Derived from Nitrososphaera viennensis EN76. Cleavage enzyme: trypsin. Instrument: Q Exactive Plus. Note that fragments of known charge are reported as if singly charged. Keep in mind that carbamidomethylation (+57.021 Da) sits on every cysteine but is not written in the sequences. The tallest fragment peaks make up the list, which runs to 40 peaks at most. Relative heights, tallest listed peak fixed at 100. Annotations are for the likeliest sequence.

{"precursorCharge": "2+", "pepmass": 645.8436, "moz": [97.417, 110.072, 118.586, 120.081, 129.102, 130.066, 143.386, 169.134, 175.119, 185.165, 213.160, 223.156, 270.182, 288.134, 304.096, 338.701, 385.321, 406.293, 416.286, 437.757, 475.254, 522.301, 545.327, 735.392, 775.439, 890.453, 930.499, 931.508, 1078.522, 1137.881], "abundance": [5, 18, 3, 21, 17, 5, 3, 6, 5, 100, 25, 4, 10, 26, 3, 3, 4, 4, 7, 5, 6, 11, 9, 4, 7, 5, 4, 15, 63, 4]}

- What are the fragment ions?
  416.286  y4+
545.327  y5+
775.439  y7+
890.453  y8+
1078.522  y10+
213.160  b2+
270.182  b3+
129.102  y1-H2O+
185.165  a2+
304.096  GMD internal

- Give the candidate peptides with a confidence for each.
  {"LVGMDMVEVGLK": "almost certain, 99%"}

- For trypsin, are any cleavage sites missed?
  No missed sites.

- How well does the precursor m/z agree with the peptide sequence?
  Referenced to the computed m/z of 645.8434, the error is +0.2 ppm.